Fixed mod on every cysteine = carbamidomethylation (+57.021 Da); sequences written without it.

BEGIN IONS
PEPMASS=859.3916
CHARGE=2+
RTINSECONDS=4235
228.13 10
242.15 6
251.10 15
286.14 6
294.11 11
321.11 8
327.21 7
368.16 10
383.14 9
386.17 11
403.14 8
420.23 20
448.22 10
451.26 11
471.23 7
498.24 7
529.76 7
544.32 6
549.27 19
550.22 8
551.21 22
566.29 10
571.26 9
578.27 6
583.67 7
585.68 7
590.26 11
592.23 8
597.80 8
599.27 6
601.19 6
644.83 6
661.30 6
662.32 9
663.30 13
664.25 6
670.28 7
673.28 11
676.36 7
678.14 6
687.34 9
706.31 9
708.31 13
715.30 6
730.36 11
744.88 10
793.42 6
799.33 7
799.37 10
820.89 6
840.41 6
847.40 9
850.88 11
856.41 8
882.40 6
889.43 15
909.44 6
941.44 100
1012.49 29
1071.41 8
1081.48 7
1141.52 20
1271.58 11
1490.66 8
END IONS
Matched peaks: {"y3": 451.26, "y4": 566.29, "y7": 941.44, "y7++": 471.23, "y8": 1012.49, "y9": 1141.52, "y9++": 571.26, "y12": 1490.66, "b2": 228.13, "b4": 448.22, "b6": 706.31, "y4-NH3": 549.27, "y11-H2O++": 708.31, "a4": 420.23, "parent-NH3++": 850.88}
Candidate peptides:
#1 NLGYEEAPDYDYLR: very high, 99%
Modifications: none
Elemental formula: C77H108N18O27
Calculated monoisotopic mass: 1716.7631 Da
Intensity explained: 41%
Cleavages seen: 7 of 13
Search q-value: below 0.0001
Protein: Casein kinase I homolog 3 (cki3, O74135)
Location: 265-278
Organism: Schizosaccharomyces pombe

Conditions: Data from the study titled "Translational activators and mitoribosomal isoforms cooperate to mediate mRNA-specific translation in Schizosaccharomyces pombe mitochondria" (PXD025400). The analysed material came from Schizosaccharomyces pombe 927. Anti-cMyc immunoprecipitation from mitochondria (Mg2+), short SDS-PAGE migration, Coomassie staining, in-gel trypsin digestion; nanoElute C18 Aurora column 100 min gradient, timsTOF Pro PASEF DDA, m/z 100-1700. Recorded for this sample: material: mitochondria; extract: anti-cMyc immunoprecipitate. Proteolytic enzyme: trypsin. Tandem mass spectra were obtained on timsTOF Pro.